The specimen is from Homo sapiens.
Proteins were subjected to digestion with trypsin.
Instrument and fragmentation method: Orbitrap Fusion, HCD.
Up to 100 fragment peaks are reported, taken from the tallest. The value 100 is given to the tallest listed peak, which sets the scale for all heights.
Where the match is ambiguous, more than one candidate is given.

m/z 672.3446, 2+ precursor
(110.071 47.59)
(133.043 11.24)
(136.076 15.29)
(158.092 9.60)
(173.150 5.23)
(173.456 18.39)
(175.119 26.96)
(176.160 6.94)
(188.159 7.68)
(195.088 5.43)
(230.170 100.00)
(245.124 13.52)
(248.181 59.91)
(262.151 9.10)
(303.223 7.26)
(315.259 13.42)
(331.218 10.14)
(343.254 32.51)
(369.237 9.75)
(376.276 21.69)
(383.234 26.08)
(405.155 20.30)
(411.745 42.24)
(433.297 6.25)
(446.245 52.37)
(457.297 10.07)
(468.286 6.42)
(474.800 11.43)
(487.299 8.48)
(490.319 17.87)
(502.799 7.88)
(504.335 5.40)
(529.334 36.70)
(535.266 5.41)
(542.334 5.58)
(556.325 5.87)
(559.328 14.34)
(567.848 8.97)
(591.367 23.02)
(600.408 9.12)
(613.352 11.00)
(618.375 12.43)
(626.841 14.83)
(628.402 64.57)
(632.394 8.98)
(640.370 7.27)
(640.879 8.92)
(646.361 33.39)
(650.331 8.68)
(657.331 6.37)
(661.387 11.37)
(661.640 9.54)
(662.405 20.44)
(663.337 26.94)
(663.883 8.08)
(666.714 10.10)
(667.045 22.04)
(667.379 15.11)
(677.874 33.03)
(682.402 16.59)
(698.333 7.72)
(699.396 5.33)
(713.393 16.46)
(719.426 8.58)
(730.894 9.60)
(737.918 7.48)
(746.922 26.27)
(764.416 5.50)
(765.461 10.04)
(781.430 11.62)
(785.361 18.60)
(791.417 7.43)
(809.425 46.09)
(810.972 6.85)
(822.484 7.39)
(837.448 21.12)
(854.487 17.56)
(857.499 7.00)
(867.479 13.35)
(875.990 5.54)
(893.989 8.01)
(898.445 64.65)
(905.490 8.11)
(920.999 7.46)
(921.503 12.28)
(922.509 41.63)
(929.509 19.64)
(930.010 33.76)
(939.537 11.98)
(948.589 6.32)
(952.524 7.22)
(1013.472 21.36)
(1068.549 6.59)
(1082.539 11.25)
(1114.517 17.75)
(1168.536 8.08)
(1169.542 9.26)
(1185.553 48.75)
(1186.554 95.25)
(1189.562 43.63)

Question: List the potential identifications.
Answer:
  [+229.1629]-TDLSYLC[+57.0215]SR	99%

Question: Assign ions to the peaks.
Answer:
133.043: immonium C(cam)
136.076: immonium Y
158.092: y1-17
175.119: y1
230.170: intact tag
245.124: y2-17
262.151: y2
303.223: a1
331.218: b1
405.155: y3-17
446.245: b2
535.266: y4
559.328: b3
646.361: b4
663.337: precursor-18^2
698.333: y5
781.430: a5
785.361: y6
791.417: b5-18
809.425: b5
898.445: y7
922.509: b6
1013.472: y8
1082.539: b7

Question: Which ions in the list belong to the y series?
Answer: y1, y2, y4, y5, y6, y7 and y8.

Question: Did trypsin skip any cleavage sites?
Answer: No site was missed.

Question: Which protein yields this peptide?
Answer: Phosphorylase b kinase regulatory subunit alpha, skeletal muscle isoform (PHKA1, P46020), residues 545 to 553.